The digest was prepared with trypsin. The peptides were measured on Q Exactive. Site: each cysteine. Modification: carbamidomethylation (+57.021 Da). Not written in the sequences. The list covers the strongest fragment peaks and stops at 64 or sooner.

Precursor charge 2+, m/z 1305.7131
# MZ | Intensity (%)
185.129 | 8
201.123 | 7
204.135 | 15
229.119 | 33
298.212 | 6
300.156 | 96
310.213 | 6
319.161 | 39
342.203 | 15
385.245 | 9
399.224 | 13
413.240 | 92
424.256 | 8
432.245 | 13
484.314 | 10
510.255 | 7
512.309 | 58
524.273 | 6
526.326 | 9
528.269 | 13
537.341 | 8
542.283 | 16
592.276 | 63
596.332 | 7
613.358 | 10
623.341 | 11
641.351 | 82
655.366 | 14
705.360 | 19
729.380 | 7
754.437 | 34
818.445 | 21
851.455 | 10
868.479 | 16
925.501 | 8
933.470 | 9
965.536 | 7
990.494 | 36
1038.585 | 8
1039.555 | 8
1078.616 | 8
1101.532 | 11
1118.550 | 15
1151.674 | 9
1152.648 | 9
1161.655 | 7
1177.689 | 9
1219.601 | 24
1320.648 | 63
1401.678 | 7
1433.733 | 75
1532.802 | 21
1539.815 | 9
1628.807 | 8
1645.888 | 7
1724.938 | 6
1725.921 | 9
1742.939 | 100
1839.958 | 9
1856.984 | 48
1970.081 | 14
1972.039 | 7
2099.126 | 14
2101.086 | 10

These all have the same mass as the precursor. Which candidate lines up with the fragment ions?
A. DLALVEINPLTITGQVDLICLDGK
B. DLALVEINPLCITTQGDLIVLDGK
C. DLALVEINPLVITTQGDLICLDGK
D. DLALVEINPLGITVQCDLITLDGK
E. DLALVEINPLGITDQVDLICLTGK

Option C, DLALVEINPLVITTQGDLICLDGK. Matched ions (b and y): 22 for A, 18 for B, 28 for C, 18 for D and 16 for E.

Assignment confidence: confident, 99%
Fragment ions: 185.129: LA internal; 201.123: a2; 204.135: y2; 229.119: b2; 298.212: LAL internal; 300.156: b3; 310.213: PLV internal; 319.161: y3; 342.203: LVE internal; 385.245: a4; 399.224: GDLI internal; 413.240: b4; 424.256: NPLV internal; 432.245: y4; 484.314: a5; 512.309: b5; 592.276: y5; 613.358: a6; 623.341: b6-H2O; 641.351: b6; 705.360: y6; 754.437: b7; 818.445: y7; 851.455: b8-NH3; 868.479: b8; 933.470: y8; 965.536: b9; 990.494: y9; 1078.616: b10; 1101.532: y10-NH3; 1118.550: y10; 1177.689: b11; 1219.601: y11; 1320.648: y12; 1433.733: y13; 1532.802: y14; 1645.888: y15; 1724.938: y16-H2O; 1725.921: y16-NH3; 1742.939: y16; 1839.958: y17-NH3; 1856.984: y17; 1970.081: y18; 2099.126: y19